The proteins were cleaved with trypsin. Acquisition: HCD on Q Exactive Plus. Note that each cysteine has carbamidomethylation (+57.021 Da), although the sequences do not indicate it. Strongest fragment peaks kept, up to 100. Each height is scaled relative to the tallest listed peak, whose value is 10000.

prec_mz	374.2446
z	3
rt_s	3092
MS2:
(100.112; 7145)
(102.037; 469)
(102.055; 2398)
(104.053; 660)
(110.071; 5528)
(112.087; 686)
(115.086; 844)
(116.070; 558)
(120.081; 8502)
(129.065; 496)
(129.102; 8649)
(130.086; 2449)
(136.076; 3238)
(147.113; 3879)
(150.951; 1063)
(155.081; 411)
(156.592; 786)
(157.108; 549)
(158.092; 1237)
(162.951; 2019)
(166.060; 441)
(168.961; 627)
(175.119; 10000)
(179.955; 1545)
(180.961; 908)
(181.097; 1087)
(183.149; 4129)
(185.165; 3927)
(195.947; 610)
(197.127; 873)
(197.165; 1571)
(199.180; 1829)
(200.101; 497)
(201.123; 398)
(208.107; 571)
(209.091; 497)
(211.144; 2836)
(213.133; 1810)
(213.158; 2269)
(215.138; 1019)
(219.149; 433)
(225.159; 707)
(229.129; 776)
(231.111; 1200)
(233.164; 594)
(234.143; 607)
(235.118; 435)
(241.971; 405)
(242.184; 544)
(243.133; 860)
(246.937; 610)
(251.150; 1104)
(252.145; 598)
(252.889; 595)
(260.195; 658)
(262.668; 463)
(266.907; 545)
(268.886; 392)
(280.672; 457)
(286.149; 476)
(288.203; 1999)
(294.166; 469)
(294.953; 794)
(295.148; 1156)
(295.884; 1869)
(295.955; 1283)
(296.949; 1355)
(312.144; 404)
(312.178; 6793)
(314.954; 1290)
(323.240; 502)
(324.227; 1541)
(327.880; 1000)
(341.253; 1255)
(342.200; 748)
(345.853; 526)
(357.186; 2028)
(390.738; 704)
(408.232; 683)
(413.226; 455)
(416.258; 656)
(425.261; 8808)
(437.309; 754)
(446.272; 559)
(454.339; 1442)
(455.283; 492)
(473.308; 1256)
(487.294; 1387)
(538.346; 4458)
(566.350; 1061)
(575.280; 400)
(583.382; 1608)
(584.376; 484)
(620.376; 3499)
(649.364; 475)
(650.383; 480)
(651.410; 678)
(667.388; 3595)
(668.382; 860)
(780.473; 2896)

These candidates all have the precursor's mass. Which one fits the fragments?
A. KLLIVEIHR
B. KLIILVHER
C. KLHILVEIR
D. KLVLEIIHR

Option D.

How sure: very high, 99%
Fragment annotation:
- 102.055: imm(E)
- 110.071: imm(H)
- 112.087: imm(R-NH3)
- 156.592: y2 2+
- 157.108: y1-H2O
- 158.092: y1-NH3
- 175.119: y1
- 213.133: y3 2+
- 225.159: b2-NH3
- 242.184: b2
- 294.166: y2-H2O
- 295.148: y2-NH3
- 312.178: y2
- 323.240: b3-H2O
- 324.227: b3-NH3
- 341.253: b3
- 342.200: VLE internal
- 390.738: y6 2+
- 408.232: y3-NH3
- 425.261: y3
- 437.309: b4-NH3
- 454.339: b4
- 455.283: LVLE internal
- 538.346: y4
- 566.350: b5-NH3
- 583.382: b5
- 667.388: y5
- 780.473: y6